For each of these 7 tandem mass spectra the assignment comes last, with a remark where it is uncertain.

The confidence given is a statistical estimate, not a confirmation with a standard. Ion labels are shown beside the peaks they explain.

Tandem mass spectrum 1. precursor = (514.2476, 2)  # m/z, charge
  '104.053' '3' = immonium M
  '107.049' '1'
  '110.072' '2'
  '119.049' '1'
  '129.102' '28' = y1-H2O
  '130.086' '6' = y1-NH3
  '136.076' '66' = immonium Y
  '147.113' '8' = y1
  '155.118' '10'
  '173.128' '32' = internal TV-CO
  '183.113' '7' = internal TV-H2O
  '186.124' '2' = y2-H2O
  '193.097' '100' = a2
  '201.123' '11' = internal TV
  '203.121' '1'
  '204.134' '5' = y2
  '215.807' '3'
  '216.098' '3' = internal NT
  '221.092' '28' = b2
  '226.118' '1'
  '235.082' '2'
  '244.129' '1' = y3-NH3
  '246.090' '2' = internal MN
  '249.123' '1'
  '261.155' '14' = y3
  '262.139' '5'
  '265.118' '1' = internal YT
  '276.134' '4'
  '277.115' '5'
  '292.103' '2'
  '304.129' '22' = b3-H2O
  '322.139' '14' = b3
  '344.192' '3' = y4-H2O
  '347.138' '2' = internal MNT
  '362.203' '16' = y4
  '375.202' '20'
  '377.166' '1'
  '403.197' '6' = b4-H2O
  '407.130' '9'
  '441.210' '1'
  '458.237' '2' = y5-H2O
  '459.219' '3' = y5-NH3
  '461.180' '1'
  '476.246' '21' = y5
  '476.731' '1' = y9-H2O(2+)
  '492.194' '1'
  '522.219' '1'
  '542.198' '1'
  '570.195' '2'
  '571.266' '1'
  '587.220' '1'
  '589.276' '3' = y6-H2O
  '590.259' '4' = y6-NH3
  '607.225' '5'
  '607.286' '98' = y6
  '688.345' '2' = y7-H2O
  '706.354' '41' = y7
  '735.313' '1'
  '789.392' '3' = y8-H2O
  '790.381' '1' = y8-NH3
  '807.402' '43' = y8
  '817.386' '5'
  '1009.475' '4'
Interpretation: GYTVMNTGGK, probability 0.99

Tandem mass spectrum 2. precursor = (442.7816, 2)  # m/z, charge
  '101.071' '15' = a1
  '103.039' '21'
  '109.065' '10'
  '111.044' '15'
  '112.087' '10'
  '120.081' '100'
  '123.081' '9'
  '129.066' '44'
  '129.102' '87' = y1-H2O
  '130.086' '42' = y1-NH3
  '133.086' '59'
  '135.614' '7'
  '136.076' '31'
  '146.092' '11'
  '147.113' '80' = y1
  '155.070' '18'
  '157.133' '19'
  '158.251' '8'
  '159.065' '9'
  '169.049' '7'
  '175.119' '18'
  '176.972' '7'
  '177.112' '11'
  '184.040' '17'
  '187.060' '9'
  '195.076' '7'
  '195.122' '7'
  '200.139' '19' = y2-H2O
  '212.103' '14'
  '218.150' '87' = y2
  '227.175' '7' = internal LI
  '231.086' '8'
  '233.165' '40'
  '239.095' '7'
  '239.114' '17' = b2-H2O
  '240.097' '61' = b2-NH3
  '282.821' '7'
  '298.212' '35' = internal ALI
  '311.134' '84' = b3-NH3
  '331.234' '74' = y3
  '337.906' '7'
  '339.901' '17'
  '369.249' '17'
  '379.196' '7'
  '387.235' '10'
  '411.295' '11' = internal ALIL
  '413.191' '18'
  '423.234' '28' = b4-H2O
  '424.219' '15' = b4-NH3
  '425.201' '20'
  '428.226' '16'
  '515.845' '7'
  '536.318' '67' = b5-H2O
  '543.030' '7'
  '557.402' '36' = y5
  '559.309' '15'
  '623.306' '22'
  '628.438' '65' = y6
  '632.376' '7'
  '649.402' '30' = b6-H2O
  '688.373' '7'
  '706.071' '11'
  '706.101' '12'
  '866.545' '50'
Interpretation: QQALILAK, probability 0.95

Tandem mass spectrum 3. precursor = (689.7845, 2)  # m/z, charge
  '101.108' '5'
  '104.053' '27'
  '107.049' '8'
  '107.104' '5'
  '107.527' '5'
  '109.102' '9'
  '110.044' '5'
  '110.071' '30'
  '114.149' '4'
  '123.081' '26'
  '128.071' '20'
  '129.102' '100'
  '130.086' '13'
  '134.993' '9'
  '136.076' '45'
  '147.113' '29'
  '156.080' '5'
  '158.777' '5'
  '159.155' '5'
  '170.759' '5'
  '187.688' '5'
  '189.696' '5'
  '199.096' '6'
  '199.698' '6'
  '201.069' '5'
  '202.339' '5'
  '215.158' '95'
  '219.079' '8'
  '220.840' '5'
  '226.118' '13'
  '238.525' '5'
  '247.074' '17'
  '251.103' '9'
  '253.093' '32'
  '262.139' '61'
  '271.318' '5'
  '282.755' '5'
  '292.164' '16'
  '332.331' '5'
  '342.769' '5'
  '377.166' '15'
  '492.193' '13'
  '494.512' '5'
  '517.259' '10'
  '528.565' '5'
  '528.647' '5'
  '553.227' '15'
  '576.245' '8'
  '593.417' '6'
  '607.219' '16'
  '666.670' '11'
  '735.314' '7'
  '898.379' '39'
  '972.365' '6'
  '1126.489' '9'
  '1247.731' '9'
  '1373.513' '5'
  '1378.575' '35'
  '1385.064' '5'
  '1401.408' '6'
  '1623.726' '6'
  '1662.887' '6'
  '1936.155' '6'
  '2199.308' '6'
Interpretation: no confident match

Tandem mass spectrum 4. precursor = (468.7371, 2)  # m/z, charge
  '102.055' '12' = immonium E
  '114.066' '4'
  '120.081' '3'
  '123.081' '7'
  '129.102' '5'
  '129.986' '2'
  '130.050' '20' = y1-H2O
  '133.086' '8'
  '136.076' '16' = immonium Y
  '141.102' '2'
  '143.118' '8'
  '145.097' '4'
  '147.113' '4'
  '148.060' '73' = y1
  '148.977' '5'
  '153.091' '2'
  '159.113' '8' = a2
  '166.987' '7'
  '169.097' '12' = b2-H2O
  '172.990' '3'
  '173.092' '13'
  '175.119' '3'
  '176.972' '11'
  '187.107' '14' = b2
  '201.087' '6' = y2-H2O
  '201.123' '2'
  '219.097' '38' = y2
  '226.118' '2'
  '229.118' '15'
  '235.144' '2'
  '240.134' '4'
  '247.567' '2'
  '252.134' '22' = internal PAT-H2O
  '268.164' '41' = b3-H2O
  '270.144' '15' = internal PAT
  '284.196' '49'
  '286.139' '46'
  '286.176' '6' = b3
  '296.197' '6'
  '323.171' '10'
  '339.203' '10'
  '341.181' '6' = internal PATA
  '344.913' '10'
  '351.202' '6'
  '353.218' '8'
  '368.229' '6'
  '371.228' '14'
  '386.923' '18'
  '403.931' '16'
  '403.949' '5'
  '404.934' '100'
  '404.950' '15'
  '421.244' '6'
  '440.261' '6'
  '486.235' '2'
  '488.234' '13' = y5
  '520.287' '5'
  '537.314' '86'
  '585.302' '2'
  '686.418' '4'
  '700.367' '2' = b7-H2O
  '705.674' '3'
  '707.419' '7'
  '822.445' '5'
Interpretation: VSVYPATAE, probability 0.85

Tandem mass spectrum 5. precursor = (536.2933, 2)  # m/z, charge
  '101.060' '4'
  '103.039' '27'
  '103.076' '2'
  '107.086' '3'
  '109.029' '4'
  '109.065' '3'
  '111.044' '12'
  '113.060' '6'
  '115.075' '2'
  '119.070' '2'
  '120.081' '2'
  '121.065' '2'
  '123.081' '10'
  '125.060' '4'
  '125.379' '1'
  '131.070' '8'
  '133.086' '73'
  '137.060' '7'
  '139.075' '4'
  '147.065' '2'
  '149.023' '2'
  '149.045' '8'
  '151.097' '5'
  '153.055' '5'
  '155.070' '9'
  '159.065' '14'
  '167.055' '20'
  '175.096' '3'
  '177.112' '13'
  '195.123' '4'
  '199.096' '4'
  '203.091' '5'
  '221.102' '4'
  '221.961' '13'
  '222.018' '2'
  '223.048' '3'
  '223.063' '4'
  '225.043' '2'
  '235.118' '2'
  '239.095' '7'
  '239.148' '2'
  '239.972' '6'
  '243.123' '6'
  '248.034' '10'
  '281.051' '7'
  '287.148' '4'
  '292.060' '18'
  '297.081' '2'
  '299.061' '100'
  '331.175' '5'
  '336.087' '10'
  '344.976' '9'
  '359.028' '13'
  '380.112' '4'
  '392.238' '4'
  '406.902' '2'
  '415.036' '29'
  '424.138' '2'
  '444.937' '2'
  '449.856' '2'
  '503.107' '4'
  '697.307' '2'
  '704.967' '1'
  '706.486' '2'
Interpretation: unidentified

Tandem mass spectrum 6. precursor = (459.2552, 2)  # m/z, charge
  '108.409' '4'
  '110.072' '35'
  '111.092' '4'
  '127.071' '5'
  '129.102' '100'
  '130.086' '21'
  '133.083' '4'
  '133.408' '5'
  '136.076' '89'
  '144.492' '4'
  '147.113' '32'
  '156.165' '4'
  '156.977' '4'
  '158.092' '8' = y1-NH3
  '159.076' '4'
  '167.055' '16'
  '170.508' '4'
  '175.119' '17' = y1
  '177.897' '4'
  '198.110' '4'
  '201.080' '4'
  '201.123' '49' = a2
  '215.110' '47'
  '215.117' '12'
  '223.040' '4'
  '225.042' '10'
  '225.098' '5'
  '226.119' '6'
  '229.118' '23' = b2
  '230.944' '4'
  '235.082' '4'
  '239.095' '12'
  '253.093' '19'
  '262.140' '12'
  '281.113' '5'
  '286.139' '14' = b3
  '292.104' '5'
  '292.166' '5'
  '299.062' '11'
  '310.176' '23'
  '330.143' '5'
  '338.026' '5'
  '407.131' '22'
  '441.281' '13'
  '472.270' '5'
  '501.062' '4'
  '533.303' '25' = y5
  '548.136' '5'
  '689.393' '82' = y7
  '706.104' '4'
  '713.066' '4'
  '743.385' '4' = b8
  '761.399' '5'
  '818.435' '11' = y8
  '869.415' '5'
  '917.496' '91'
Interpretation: VEGVGTVTR, probability 0.75

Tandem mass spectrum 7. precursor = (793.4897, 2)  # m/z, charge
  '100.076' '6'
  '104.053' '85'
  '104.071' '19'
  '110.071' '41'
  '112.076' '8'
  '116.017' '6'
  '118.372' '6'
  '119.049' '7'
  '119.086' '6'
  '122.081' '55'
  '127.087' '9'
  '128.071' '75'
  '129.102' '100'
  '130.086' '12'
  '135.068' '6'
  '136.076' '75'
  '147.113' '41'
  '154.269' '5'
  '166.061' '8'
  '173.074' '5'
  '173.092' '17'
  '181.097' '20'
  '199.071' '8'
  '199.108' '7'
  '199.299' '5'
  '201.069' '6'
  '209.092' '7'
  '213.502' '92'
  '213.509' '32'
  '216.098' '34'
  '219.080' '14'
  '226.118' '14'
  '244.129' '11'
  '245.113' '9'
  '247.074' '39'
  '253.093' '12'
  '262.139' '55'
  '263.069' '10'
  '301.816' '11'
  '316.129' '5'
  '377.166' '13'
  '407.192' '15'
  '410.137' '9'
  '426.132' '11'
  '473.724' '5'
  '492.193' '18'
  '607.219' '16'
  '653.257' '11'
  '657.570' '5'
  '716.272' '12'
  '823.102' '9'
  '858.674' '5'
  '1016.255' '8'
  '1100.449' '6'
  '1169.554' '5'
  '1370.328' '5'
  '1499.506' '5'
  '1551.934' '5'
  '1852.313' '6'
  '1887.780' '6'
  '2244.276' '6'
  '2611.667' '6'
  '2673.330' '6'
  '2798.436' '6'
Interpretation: unknown

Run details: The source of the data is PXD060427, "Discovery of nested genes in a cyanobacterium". The specimen is from Synechocystis sp. PCC 6803. Enzymatic digestion was performed using trypsin. Instrument for these spectra: Q Exactive HF. Fragment peaks have been charge-reduced to 1+ wherever their charge could be determined.